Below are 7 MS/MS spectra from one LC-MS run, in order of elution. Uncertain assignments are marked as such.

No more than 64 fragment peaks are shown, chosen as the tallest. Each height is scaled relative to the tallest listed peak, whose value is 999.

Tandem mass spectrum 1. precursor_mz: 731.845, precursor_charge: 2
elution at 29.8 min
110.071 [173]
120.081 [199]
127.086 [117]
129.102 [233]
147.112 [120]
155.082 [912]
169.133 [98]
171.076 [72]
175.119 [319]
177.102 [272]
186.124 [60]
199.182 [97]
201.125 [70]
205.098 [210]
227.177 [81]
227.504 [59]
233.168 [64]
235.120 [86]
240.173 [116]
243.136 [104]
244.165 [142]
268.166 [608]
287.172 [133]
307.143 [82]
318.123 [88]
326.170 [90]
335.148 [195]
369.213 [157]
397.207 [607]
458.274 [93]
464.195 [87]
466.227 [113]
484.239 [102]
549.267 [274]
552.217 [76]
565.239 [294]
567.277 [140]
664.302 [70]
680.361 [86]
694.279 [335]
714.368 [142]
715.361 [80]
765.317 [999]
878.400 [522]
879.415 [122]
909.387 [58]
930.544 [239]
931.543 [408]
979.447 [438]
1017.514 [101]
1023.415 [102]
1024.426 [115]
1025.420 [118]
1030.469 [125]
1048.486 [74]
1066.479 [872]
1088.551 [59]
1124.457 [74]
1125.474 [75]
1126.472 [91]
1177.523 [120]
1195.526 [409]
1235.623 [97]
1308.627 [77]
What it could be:
  (+26)-AGLESTLAETEC(cam)R (prob. 90%)
Modifications: an acetaldehyde adduct on the N-terminus and carbamidomethylation on C12; Cleavages seen: 11 of 12; Stretches of unproven order: A1-G2
Identified fragments:
110.071 [173] [?]
120.081 [199] [?]
127.086 [117] [a_2]
129.102 [233] [?]
147.112 [120] [?]
155.082 [912] [b_2]
169.133 [98] [?]
171.076 [72] [?]
175.119 [319] [y_1]
177.102 [272] [?]
186.124 [60] [?]
199.182 [97] [?]
201.125 [70] [?]
205.098 [210] [?]
227.177 [81] [?]
227.504 [59] [?]
233.168 [64] [?]
235.120 [86] [?]
240.173 [116] [a_3]
243.136 [104] [?]
244.165 [142] [?]
268.166 [608] [b_3]
287.172 [133] [?]
307.143 [82] [?]
318.123 [88] [y_2-NH3]
326.170 [90] [?]
335.148 [195] [y_2]
369.213 [157] [a_4]
397.207 [607] [b_4]
458.274 [93] [?]
464.195 [87] [y_3]
466.227 [113] [b_5-H2O]
484.239 [102] [b_5]
549.267 [274] [?]
552.217 [76] [?]
565.239 [294] [y_4]
567.277 [140] [b_6-H2O]
664.302 [70] [?]
680.361 [86] [b_7-H2O]
694.279 [335] [y_5]
714.368 [142] [?]
715.361 [80] [?]
765.317 [999] [y_6]
878.400 [522] [y_7]
879.415 [122] [?]
909.387 [58] [?]
930.544 [239] [?]
931.543 [408] [?]
979.447 [438] [y_8]
1017.514 [101] [?]
1023.415 [102] [?]
1024.426 [115] [?]
1025.420 [118] [?]
1030.469 [125] [?]
1048.486 [74] [?]
1066.479 [872] [y_9]
1088.551 [59] [?]
1124.457 [74] [?]
1125.474 [75] [?]
1126.472 [91] [?]
1177.523 [120] [y_10-H2O]
1195.526 [409] [y_10]
1235.623 [97] [?]
1308.627 [77] [?]

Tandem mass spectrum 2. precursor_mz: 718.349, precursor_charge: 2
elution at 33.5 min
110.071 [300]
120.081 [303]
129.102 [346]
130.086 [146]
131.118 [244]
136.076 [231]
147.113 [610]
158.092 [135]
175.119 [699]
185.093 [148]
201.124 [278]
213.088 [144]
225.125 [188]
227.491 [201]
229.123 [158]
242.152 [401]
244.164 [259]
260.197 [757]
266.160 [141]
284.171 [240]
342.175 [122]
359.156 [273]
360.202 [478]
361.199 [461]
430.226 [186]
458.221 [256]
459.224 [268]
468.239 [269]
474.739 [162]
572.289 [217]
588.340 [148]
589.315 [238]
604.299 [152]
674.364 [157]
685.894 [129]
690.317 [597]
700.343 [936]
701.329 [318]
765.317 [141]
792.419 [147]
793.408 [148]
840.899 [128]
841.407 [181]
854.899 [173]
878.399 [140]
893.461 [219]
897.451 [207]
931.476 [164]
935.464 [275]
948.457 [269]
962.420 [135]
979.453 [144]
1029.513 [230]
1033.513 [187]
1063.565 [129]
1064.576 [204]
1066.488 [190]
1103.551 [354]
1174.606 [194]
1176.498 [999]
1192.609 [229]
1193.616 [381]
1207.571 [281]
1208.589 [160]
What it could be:
  VEGDLEAPEVDIK + a sodium ion in place of a proton (+21.982 Da) (site open) (prob. 25%)
  something unlisted (prob. 75%)
Identified fragments:
110.071 [300] [?]
120.081 [303] [?]
129.102 [346] [y_1-H2O]
130.086 [146] [y_1-NH3]
131.118 [244] [?]
136.076 [231] [?]
147.113 [610] [y_1]
158.092 [135] [?]
175.119 [699] [?]
185.093 [148] [?]
201.124 [278] [a_2]
213.088 [144] [?]
225.125 [188] [?]
227.491 [201] [?]
229.123 [158] [b_2]
242.152 [401] [?]
244.164 [259] [?]
260.197 [757] [y_2]
266.160 [141] [?]
284.171 [240] [?]
342.175 [122] [?]
359.156 [273] [?]
360.202 [478] [?]
361.199 [461] [?]
430.226 [186] [?]
458.221 [256] [?]
459.224 [268] [?]
468.239 [269] [?]
474.739 [162] [?]
572.289 [217] [?]
588.340 [148] [?]
589.315 [238] [?]
604.299 [152] [y_11(2+)]
674.364 [157] [?]
685.894 [129] [?]
690.317 [597] [?]
700.343 [936] [?]
701.329 [318] [?]
765.317 [141] [?]
792.419 [147] [?]
793.408 [148] [y_7]
840.899 [128] [?]
841.407 [181] [?]
854.899 [173] [?]
878.399 [140] [?]
893.461 [219] [?]
897.451 [207] [?]
931.476 [164] [?]
935.464 [275] [?]
948.457 [269] [?]
962.420 [135] [b_9]
979.453 [144] [?]
1029.513 [230] [?]
1033.513 [187] [?]
1063.565 [129] [?]
1064.576 [204] [?]
1066.488 [190] [?]
1103.551 [354] [?]
1174.606 [194] [?]
1176.498 [999] [b_11]
1192.609 [229] [?]
1193.616 [381] [?]
1207.571 [281] [y_11]
1208.589 [160] [?]

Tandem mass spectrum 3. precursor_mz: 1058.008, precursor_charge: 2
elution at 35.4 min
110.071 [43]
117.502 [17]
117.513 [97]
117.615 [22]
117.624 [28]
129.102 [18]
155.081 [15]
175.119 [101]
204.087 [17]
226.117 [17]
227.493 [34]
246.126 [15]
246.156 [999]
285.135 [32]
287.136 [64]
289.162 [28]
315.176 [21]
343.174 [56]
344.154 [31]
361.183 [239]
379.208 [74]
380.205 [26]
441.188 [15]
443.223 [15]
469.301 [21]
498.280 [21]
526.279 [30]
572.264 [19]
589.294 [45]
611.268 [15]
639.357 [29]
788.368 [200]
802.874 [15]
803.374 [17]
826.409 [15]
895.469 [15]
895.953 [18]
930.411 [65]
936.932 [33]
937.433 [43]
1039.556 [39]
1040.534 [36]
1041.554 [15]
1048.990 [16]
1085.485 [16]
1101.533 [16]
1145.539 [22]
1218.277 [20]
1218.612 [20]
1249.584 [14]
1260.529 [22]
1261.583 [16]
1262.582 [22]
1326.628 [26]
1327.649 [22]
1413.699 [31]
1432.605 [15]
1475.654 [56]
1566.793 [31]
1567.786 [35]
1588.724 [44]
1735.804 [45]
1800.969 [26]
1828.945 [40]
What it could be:
  IQHFLSQDELDPQC(cam)VER as its M+1 isotope (prob. 99%)
Modifications: carbamidomethylation on C14; Cleavages seen: 8 of 16; Taxon: Bos taurus; Stretches of unproven order: I1-Q2, S6-Q7, E9-D11, P12-E16
Identified fragments:
110.071 [43] [immonium H]
117.502 [17] [?]
117.513 [97] [?]
117.615 [22] [?]
117.624 [28] [?]
129.102 [18] [?]
155.081 [15] [?]
175.119 [101] [y_1]
204.087 [17] [?]
226.117 [17] [?]
227.493 [34] [?]
246.126 [15] [?]
246.156 [999] [?]
285.135 [32] [?]
287.136 [64] [y_2-NH3]
289.162 [28] [?]
315.176 [21] [?]
343.174 [56] [?]
344.154 [31] [?]
361.183 [239] [?]
379.208 [74] [b_3]
380.205 [26] [?]
441.188 [15] [?]
443.223 [15] [?]
469.301 [21] [?]
498.280 [21] [a_4]
526.279 [30] [b_4]
572.264 [19] [?]
589.294 [45] [?]
611.268 [15] [?]
639.357 [29] [b_5]
788.368 [200] [y_6]
802.874 [15] [?]
803.374 [17] [?]
826.409 [15] [?]
895.469 [15] [?]
895.953 [18] [?]
930.411 [65] [?]
936.932 [33] [y_15(2+)]
937.433 [43] [y_15(2+) iso1]
1039.556 [39] [?]
1040.534 [36] [?]
1041.554 [15] [?]
1048.990 [16] [prec-NH3(2+)]
1085.485 [16] [?]
1101.533 [16] [?]
1145.539 [22] [y_9]
1218.277 [20] [?]
1218.612 [20] [?]
1249.584 [14] [?]
1260.529 [22] [y_10]
1261.583 [16] [?]
1262.582 [22] [?]
1326.628 [26] [b_11]
1327.649 [22] [?]
1413.699 [31] [?]
1432.605 [15] [?]
1475.654 [56] [y_12]
1566.793 [31] [?]
1567.786 [35] [?]
1588.724 [44] [y_13]
1735.804 [45] [y_14]
1800.969 [26] [?]
1828.945 [40] [?]

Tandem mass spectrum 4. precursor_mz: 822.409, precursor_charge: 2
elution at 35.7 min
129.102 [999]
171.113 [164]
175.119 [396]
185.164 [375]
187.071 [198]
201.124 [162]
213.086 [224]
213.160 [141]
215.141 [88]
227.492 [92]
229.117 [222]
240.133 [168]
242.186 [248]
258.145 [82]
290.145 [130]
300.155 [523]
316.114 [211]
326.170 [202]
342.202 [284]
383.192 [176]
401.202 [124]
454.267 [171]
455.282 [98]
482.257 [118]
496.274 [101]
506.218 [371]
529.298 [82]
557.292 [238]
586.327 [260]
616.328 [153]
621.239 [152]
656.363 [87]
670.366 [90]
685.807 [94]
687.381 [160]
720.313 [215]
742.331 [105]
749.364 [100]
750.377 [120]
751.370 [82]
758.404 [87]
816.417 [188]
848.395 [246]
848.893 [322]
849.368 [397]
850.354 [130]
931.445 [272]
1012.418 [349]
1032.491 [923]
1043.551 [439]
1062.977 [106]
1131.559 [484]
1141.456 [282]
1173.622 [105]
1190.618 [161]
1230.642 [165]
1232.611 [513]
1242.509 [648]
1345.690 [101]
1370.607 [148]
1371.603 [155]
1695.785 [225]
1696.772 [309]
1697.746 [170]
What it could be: no reliable match

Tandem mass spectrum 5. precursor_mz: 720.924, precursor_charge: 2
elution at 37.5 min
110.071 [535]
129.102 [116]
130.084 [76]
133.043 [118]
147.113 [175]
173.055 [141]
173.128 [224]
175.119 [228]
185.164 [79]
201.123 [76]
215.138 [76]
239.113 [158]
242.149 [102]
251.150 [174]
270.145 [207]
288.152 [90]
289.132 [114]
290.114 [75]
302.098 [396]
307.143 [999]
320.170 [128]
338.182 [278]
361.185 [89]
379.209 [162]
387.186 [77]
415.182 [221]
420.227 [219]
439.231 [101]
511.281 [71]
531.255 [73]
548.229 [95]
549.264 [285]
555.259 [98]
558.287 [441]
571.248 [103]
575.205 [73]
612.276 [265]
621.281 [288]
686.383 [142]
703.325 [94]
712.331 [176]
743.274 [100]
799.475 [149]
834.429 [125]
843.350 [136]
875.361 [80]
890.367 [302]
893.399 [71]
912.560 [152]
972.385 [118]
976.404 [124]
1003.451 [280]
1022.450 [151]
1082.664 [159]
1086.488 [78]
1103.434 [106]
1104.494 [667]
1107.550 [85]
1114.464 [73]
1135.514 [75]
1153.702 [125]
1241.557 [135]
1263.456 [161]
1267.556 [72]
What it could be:
  SSIAGLLLKPANEK (prob. 99%)
Modifications: none; Cleavages seen: 7 of 13; Taxon: Bos taurus; Specificity: one end was not made by the enzyme; Stretches of unproven order: S1-I3, G5-L6, P10-E13
Identified fragments:
110.071 [535] [?]
129.102 [116] [y_1-H2O]
130.084 [76] [y_1-NH3]
133.043 [118] [?]
147.113 [175] [y_1]
173.055 [141] [?]
173.128 [224] [?]
175.119 [228] [?]
185.164 [79] [?]
201.123 [76] [?]
215.138 [76] [?]
239.113 [158] [?]
242.149 [102] [?]
251.150 [174] [?]
270.145 [207] [b_3-H2O]
288.152 [90] [b_3]
289.132 [114] [?]
290.114 [75] [?]
302.098 [396] [?]
307.143 [999] [?]
320.170 [128] [?]
338.182 [278] [?]
361.185 [89] [?]
379.209 [162] [?]
387.186 [77] [?]
415.182 [221] [?]
420.227 [219] [?]
439.231 [101] [?]
511.281 [71] [b_6-H2O]
531.255 [73] [?]
548.229 [95] [?]
549.264 [285] [?]
555.259 [98] [?]
558.287 [441] [y_5]
571.248 [103] [?]
575.205 [73] [?]
612.276 [265] [?]
621.281 [288] [?]
686.383 [142] [y_6]
703.325 [94] [?]
712.331 [176] [?]
743.274 [100] [?]
799.475 [149] [y_7]
834.429 [125] [?]
843.350 [136] [?]
875.361 [80] [?]
890.367 [302] [?]
893.399 [71] [?]
912.560 [152] [y_8]
972.385 [118] [?]
976.404 [124] [?]
1003.451 [280] [?]
1022.450 [151] [?]
1082.664 [159] [y_10]
1086.488 [78] [?]
1103.434 [106] [?]
1104.494 [667] [?]
1107.550 [85] [?]
1114.464 [73] [?]
1135.514 [75] [?]
1153.702 [125] [y_11]
1241.557 [135] [?]
1263.456 [161] [?]
1267.556 [72] [?]

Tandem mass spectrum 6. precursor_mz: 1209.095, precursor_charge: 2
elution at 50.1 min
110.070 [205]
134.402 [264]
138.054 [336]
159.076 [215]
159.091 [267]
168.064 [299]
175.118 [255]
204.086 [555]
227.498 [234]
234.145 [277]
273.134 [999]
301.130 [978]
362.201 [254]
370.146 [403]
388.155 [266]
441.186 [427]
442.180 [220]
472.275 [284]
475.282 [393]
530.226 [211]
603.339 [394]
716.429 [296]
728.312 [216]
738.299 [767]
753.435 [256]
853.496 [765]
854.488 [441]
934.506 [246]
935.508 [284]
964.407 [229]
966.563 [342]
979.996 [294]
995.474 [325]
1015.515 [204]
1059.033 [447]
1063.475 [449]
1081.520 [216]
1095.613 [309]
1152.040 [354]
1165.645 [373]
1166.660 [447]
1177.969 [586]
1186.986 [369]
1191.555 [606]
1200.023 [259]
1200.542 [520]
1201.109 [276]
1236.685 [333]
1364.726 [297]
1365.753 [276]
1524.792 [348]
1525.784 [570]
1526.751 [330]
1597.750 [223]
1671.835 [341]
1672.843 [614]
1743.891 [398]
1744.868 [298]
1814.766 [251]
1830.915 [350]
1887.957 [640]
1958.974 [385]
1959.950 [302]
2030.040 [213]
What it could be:
  NWSAAGSAFC(cam)QAAQ(deam)LHLQLQSK (prob. 98%)
Modifications: carbamidomethylation on C10 and deamidation on Q14; Cleavages seen: 18 of 21; Taxon: Bos taurus; Stretches of unproven order: N1-W2, Q11-A12, S21-K22
Identified fragments:
110.070 [205] [immonium H]
134.402 [264] [?]
138.054 [336] [?]
159.076 [215] [int. SA]
159.091 [267] [immonium W]
168.064 [299] [?]
175.118 [255] [?]
204.086 [555] [?]
227.498 [234] [?]
234.145 [277] [y_2]
273.134 [999] [a_2]
301.130 [978] [b_2]
362.201 [254] [y_3]
370.146 [403] [b_3-H2O]
388.155 [266] [b_3]
441.186 [427] [b_4-H2O]
442.180 [220] [b_4-NH3]
472.275 [284] [?]
475.282 [393] [y_4]
530.226 [211] [b_5]
603.339 [394] [y_5]
716.429 [296] [y_6]
728.312 [216] [b_8-NH3]
738.299 [767] [?]
753.435 [256] [?]
853.496 [765] [y_7]
854.488 [441] [?]
934.506 [246] [?]
935.508 [284] [?]
964.407 [229] [?]
966.563 [342] [y_8]
979.996 [294] [y_18(2+)]
995.474 [325] [?]
1015.515 [204] [y_19(2+)]
1059.033 [447] [y_20(2+)]
1063.475 [449] [?]
1081.520 [216] [?]
1095.613 [309] [y_9]
1152.040 [354] [?]
1165.645 [373] [?]
1166.660 [447] [y_10]
1177.969 [586] [?]
1186.986 [369] [?]
1191.555 [606] [?]
1200.023 [259] [?]
1200.542 [520] [?]
1201.109 [276] [?]
1236.685 [333] [?]
1364.726 [297] [?]
1365.753 [276] [y_12]
1524.792 [348] [?]
1525.784 [570] [y_13]
1526.751 [330] [?]
1597.750 [223] [?]
1671.835 [341] [?]
1672.843 [614] [y_14]
1743.891 [398] [y_15]
1744.868 [298] [?]
1814.766 [251] [?]
1830.915 [350] [y_16]
1887.957 [640] [y_17]
1958.974 [385] [y_18]
1959.950 [302] [?]
2030.040 [213] [y_19]

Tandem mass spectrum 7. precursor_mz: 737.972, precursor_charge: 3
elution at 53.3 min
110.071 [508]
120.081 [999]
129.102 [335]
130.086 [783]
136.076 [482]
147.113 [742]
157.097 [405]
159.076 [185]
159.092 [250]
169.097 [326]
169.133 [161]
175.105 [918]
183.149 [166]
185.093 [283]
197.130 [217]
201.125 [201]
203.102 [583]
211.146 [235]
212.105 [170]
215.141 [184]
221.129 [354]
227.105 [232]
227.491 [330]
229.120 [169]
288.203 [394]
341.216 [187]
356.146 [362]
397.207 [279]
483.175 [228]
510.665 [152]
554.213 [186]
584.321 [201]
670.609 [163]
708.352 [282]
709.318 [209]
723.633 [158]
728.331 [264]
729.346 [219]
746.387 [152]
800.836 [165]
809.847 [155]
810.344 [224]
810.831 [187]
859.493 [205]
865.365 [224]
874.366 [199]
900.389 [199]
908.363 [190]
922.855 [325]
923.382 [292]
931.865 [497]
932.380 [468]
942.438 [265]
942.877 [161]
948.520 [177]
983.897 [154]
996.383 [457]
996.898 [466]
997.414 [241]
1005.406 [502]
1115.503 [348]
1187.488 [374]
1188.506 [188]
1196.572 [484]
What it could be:
  TTFDEAMADLHTLSEDSYK, carrying a calcium ion in place of two protons (+37.947 Da) at an undetermined site (prob. 40%)
  something unlisted (prob. 60%)
Identified fragments:
110.071 [508] [immonium H]
120.081 [999] [immonium F]
129.102 [335] [y_1-H2O]
130.086 [783] [y_1-NH3]
136.076 [482] [immonium Y]
147.113 [742] [y_1]
157.097 [405] [?]
159.076 [185] [?]
159.092 [250] [?]
169.097 [326] [?]
169.133 [161] [?]
175.105 [918] [a_2]
183.149 [166] [?]
185.093 [283] [b_2-H2O]
197.130 [217] [int. TL-H2O]
201.125 [201] [int. LS]
203.102 [583] [b_2]
211.146 [235] [?]
212.105 [170] [?]
215.141 [184] [int. TL]
221.129 [354] [?]
227.105 [232] [?]
227.491 [330] [?]
229.120 [169] [?]
288.203 [394] [?]
341.216 [187] [?]
356.146 [362] [y_6-NH3(2+)]
397.207 [279] [y_3]
483.175 [228] [?]
510.665 [152] [?]
554.213 [186] [?]
584.321 [201] [?]
670.609 [163] [y_17(3+)]
708.352 [282] [?]
709.318 [209] [?]
723.633 [158] [?]
728.331 [264] [?]
729.346 [219] [?]
746.387 [152] [?]
800.836 [165] [y_14-H2O(2+)]
809.847 [155] [y_14(2+)]
810.344 [224] [y_14(2+) iso1]
810.831 [187] [?]
859.493 [205] [?]
865.365 [224] [y_15-H2O(2+)]
874.366 [199] [y_15(2+)]
900.389 [199] [?]
908.363 [190] [b_16(2+)]
922.855 [325] [?]
923.382 [292] [?]
931.865 [497] [y_16(2+)]
932.380 [468] [?]
942.438 [265] [y_8]
942.877 [161] [b_17-H2O(2+)]
948.520 [177] [?]
983.897 [154] [?]
996.383 [457] [?]
996.898 [466] [y_17-NH3(2+)]
997.414 [241] [?]
1005.406 [502] [y_17(2+)]
1115.503 [348] [?]
1187.488 [374] [?]
1188.506 [188] [?]
1196.572 [484] [?]

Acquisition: Organism: Bos taurus. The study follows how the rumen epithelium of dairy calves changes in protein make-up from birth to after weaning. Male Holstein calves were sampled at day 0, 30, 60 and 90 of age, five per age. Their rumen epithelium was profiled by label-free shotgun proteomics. Experimental condition: strain: Holstein; material: rumen epithelium. Proteolysis: trypsin. MS/MS on Q Exactive HF, fragmentation by HCD.